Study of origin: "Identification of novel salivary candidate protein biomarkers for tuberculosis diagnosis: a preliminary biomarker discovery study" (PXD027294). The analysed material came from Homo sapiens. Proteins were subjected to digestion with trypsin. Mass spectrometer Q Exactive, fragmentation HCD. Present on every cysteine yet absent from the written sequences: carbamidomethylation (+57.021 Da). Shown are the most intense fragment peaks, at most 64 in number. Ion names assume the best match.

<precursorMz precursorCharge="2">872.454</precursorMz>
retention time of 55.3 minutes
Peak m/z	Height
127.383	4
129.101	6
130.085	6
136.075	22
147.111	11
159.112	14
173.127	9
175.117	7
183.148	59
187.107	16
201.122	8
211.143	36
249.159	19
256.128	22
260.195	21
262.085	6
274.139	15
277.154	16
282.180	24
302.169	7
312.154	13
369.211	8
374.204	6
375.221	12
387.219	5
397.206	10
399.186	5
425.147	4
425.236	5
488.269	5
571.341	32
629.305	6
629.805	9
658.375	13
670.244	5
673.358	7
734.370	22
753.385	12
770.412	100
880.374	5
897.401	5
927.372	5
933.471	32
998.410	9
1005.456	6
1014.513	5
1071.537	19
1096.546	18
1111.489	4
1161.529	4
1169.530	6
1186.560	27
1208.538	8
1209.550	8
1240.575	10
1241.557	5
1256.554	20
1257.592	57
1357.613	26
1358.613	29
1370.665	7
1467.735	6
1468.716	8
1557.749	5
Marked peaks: {"129.101": "y1-H2O", "130.085": "y1-NH3", "136.075": "imm. Y", "147.111": "y1", "249.159": "a2", "260.195": "y2", "277.154": "b2", "282.180": "internal-PIA", "312.154": "internal-PVD", "374.204": "b3", "375.221": "y3", "397.206": "internal-PIAN[Deamidated]", "399.186": "internal-SPVD", "425.236": "internal-PVDI", "571.341": "y5", "629.305": "y12(2+)", "629.805": "y12(2+) isotope", "658.375": "y6", "673.358": "b6", "734.370": "y14(2+)", "1014.513": "y9", "1071.537": "y10", "1169.530": "y11-NH3", "1186.560": "y11", "1240.575": "y12-NH3", "1257.592": "y12", "1467.735": "y14"}
ID: LYPIAN[Deamidated]GNNQSPVDIK 90%
PTMs: deamidation on N6 | Share of listed intensity explained: 42% | Bond coverage: 11 of 15 | Protein match: Carbonic anhydrase 1 (CA1, P00915) | Residues: 20-35 | Organism: Homo sapiens | Residues the ladder does not order: L1-Y2, N8-Q10, P12-V13